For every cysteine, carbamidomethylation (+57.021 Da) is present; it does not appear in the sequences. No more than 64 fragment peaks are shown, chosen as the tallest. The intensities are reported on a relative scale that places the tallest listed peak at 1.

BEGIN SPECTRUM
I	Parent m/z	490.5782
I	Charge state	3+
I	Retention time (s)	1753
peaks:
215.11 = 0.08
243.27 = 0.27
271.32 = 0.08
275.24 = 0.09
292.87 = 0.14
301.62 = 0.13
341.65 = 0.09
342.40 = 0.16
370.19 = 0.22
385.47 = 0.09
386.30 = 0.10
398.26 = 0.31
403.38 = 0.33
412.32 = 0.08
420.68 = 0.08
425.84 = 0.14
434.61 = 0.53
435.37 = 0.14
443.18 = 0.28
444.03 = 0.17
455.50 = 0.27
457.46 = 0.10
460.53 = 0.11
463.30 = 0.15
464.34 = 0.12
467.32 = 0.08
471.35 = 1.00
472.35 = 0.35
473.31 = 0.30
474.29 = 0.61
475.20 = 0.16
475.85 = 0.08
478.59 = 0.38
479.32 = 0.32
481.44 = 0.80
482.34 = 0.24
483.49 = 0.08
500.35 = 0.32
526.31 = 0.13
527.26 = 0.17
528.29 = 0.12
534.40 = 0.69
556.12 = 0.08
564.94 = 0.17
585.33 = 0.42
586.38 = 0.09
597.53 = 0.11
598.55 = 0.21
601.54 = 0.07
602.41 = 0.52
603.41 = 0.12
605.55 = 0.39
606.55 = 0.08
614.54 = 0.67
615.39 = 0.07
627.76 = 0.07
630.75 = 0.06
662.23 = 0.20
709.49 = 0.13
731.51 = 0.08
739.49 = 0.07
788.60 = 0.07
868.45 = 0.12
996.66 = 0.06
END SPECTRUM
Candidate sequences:
* LEVEGGPGEQAQQK, probability 0.99
Elemental formula: C61H100N18O24
Monoisotopic mass: 1468.7158 Da
Mass error: -2.0 ppm
Backbone bonds with an ion: 10 of 13
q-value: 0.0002
Protein match: Transcription elongation factor A protein-like 5 (Tceal5, Q8CCT4)
Measured neutral mass: 1468.713 Da
Residues the ladder does not order: L1-E2, Q13-K14
Interpreted peaks: y2 at 275.24 | y3 at 403.38 | y4 at 474.29 | y5 at 602.41 | y6 at 731.51 | y7 at 788.60 | y8^2 at 443.18 | y10^2 at 500.35 | y11^2 at 564.94 | y12^2 at 614.54 | b2 at 243.27 | b4 at 471.35 | b6 at 585.33 | b7^2 at 341.65 | b8 at 739.49 | b8^2 at 370.19 | b9 at 868.45 | b10 at 996.66 | b11^2 at 534.40 | b12^2 at 598.55 | b9-H2O^2 at 425.84 | b4 13C at 472.35 | y4 13C at 475.20 | b6 13C at 586.38 | y5 13C at 603.41

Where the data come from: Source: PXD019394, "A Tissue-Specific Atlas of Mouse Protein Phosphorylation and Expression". Sampled organism(s): Mus musculus. The sample: run type: fraction series; material: brain; extract: whole proteome, in-gel tryptic digest; fraction: 10. The digesting enzyme was trypsin. These are CID spectra acquired on LTQ Orbitrap. Expect fragment mass errors of up to 0.5 m/z.